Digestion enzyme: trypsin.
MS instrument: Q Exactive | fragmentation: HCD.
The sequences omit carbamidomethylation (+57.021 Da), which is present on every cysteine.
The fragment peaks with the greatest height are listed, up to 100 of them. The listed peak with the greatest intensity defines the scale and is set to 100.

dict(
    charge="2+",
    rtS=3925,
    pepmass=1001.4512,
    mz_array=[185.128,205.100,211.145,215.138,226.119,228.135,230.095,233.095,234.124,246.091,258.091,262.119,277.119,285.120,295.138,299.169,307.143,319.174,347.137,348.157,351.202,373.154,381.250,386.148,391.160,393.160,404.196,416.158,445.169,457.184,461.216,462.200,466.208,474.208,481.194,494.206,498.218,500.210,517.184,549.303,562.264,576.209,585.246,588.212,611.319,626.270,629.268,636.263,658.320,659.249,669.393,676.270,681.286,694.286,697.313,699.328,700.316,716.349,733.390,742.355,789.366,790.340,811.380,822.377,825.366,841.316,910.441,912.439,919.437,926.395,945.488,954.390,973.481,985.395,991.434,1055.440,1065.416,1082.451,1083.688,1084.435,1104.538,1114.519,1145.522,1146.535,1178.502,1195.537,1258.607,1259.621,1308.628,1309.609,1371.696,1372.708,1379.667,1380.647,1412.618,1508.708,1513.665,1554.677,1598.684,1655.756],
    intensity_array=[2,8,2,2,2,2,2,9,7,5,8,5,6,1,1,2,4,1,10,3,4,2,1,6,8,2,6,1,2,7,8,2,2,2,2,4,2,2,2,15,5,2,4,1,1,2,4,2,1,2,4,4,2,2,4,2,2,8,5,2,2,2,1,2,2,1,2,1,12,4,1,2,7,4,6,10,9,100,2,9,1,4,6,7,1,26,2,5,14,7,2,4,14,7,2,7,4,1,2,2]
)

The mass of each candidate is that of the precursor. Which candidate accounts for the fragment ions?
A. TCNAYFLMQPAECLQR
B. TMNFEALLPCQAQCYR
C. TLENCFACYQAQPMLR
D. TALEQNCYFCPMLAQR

Answer: B
Matches among the b and y ions: 0 for A, 15 for B, 1 for C and 0 for D.

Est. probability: 99%
Fragment assignments:
  498.218 y3 +CYR
  626.270 y4 +Q
  697.313 y5 +A
  825.366 y6 +Q
  985.395 y7 +C
  1082.451 y8 +P
  1195.537 y9 +L
  1308.628 y10 +L
  1379.667 y11 +A
  1508.708 y12 +E
  1655.756 y13 +F
  233.095 b2 +TM
  347.137 b3 +N
  494.206 b4 +F
  694.286 b6 +EA
  481.194 y3-NH3
  1065.416 y8-NH3
  1178.502 y9-NH3
  676.270 b6-H2O
  789.366 b7-H2O
  790.340 b7-NH3
  205.100 a2
  185.128 internal-AL
  211.145 internal-LP
  230.095 internal-PC-CO
  234.124 internal-NF-CO
  246.091 internal-MN
  258.091 internal-PC
  262.119 internal-NF
  277.119 internal-FE
  348.157 internal-FEA
  386.148 internal-PCQ
  391.160 internal-NFE
  393.160 internal-MNF
  457.184 internal-PCQA
  462.200 internal-NFEA
  585.246 internal-PCQAQ